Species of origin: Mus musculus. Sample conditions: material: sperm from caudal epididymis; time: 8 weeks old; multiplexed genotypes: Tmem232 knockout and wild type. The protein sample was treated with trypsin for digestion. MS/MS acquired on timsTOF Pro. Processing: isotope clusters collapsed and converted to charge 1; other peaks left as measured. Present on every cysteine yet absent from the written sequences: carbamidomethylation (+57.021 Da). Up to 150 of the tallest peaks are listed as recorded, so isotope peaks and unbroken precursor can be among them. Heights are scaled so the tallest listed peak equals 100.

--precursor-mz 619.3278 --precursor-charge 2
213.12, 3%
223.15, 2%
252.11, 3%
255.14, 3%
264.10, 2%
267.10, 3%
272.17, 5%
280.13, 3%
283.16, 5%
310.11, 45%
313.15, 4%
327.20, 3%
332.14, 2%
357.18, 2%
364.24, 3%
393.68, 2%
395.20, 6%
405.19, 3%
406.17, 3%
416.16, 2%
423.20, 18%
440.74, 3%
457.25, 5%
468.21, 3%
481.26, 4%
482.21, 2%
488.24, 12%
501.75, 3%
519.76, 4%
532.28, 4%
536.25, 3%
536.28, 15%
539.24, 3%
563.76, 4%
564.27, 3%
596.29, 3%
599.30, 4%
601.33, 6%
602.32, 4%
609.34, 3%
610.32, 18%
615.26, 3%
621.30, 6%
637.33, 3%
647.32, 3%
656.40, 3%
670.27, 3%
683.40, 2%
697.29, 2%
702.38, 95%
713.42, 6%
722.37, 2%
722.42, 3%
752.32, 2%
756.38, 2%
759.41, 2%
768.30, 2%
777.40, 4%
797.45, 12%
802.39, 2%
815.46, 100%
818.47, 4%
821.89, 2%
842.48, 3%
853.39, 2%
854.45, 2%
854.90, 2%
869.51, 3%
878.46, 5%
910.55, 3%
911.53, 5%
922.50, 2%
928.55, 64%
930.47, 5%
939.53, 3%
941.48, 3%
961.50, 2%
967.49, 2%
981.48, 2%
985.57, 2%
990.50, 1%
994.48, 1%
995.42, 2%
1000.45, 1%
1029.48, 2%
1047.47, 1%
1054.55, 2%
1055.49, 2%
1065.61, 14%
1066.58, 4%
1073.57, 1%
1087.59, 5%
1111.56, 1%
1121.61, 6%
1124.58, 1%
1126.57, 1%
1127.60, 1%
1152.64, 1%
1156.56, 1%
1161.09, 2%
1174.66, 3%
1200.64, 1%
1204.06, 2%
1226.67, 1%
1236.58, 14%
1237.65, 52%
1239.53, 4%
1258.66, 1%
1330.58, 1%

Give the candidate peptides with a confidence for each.
1) DGHLITLSEPR	confident

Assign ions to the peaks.
y2: 272.17
y4: 488.24
y5: 601.33
y6: 702.38
y7: 815.46
y8: 928.55
y9: 1065.61
b3: 310.11
b4: 423.20
b5: 536.28
b6: 637.33
b10++: 532.28
y2-NH3: 255.14
y7-H2O: 797.45
y8-NH3: 911.53
b4-H2O: 405.19
a4: 395.20
parent-H2O++: 610.32
parent: 1237.65
internal HLI: 364.24

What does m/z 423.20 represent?
Ion b4 is the peak at m/z 423.20: the first 4 residues (DGHL), charge 1+.

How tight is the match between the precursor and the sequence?
Compared with the calculated m/z (619.3304), the error amounts to -4.2 ppm.